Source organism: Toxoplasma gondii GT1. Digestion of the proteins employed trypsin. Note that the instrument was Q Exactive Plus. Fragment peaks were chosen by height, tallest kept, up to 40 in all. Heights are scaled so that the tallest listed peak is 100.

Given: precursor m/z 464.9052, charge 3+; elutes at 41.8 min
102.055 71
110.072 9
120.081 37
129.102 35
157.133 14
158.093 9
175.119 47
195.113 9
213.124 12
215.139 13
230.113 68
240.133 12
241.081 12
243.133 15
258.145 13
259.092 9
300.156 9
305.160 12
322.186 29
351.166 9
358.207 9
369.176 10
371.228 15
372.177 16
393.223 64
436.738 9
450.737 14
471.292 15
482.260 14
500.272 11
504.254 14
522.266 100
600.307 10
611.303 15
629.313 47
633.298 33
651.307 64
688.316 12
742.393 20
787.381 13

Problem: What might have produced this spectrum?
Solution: KELEELEEAFR 99%

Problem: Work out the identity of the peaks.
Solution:
102.055: Imm-E
120.081: Imm-F
158.093: y1-NH3
175.119: y1
215.139: int(EL-CO)
240.133: b2-H2O
241.081: int(EE-H2O)
243.133: int(EL)
258.145: b2
259.092: int(EE)
305.160: y2-NH3
322.186: y2
371.228: b3
372.177: int(ELE)
393.223: y3
482.260: b4-H2O
500.272: b4
504.254: y4-H2O
522.266: y4
611.303: b5-H2O
629.313: b5
633.298: y5-H2O
651.307: y5
742.393: b6

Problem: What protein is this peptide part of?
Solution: Alanine--tRNA ligase (TGGT1_219540, S7WHV1), residues 1083 to 1093.

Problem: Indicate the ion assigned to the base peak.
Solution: The ion y4 gives the peak at m/z 522.266; it corresponds to the last 4 residues (EAFR), charge 1+.

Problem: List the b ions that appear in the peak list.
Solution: b2, b3, b4, b5 and b6.

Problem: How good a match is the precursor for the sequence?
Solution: Taking 464.9050 as the calculated m/z, the error equals +0.4 ppm.